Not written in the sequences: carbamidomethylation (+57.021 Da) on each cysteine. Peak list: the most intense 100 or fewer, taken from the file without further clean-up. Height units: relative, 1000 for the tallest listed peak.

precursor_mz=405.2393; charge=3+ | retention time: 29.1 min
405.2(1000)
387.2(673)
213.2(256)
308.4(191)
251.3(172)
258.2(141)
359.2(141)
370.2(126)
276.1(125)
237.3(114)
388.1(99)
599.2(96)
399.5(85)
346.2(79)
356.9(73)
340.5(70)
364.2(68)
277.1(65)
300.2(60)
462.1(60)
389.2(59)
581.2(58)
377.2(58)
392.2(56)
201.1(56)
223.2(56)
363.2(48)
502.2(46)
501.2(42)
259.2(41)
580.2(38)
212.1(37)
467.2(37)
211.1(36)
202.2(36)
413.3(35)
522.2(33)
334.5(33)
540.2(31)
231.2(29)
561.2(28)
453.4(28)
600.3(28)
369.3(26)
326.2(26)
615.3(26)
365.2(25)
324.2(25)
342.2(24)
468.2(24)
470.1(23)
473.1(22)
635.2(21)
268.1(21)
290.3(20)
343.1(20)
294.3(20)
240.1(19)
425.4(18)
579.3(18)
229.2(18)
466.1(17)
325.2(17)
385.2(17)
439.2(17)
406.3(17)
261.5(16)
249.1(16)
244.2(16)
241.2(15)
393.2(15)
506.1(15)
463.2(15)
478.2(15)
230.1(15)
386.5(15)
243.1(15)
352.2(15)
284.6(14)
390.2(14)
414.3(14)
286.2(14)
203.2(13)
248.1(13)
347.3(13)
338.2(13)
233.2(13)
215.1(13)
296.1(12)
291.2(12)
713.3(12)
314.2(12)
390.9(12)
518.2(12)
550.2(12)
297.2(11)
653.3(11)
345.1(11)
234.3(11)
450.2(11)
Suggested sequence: HILHNPLLEK (confident)
PTMs: none
Formula: C56H92N16O14
Mass error: -1.5 ppm
Matched intensity: 20%
Cleavages seen: 5 of 9
Protein match: Cystathionine beta-lyase PatB (patB, Q08432)
Protein positions: 132-141
Species: Bacillus subtilis
Annotated peaks: 276.1 y2, 389.2 y3, 599.2 y5, 300.2 y5 2+, 364.2 b3, 501.2 b4, 251.3 b4 2+, 615.3 b5, 308.4 b5 2+, 346.2 b3-H2O, 223.2 a2, 399.5 prec-H2O 3+, 390.2 y3 isotope, 600.3 y5 isotope

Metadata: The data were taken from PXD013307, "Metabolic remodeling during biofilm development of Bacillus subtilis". This sample is of Bacillus subtilis subsp. subtilis NCIB 3610 = ATCC 6051 = DSM 10 origin. Sample conditions: strain: NCIB 3610; material: pellicle biofilm cells; time: 28 h. The proteins were cleaved with trypsin. Ion dissociation was performed by HCD. Fragments were measured at unit resolution, so match them within 0.5 m/z.